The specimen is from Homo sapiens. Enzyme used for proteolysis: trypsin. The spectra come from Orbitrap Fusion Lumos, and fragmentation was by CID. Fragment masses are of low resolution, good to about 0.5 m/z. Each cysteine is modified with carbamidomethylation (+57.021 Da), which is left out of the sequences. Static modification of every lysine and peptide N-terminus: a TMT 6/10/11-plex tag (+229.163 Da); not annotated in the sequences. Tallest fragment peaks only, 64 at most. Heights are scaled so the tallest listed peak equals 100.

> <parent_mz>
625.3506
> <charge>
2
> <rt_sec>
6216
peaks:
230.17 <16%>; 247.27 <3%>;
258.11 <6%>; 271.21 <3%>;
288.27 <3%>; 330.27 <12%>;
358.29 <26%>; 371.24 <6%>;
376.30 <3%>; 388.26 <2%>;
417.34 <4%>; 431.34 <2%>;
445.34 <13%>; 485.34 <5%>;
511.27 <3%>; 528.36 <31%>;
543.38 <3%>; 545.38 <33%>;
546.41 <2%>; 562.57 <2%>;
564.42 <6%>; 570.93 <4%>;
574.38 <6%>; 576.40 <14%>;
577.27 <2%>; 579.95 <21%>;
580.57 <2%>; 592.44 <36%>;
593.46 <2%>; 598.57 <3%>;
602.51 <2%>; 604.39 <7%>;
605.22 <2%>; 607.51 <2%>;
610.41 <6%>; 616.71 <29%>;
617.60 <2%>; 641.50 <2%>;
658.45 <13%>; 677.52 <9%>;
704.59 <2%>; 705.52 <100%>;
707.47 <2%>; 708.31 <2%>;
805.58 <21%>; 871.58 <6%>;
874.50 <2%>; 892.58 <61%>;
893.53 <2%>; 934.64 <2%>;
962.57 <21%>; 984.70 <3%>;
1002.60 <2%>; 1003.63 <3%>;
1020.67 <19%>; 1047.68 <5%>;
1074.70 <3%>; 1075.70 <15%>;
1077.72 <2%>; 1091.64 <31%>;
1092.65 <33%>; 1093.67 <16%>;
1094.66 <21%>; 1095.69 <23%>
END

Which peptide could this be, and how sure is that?
QSFLPCLR
Certainty: confident

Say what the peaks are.
y2-NH3 (271.21) | y2 (288.27) | b1 (358.29) | a2 (417.34) | y3-NH3 (431.34) | b2 (445.34) | y4-NH3 (528.36) | y4 (545.38) | y4 iso1 (546.41) | a3 (564.42) | b3-H2O (574.38) | b3 (592.44) | b3 iso1 (593.46) | prec-H2O++ (616.71) | y5-NH3 (641.50) | y5 (658.45) | a4 (677.52) | b4 (705.52) | y6 (805.58) | y7-H2O (874.50) | y7 (892.58) | y7 iso1 (893.53) | a6 (934.64) | b6 (962.57) | a7 (1047.68) | b7 (1075.70)

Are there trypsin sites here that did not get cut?
Count: 0.

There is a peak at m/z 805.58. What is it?
m/z 805.58 is labelled y6, which refers to the last 6 residues (FLPCLR), charge 1+.

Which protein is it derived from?
Kinesin-like protein KIF18B (KIF18B, Q86Y91), residues 652 to 659.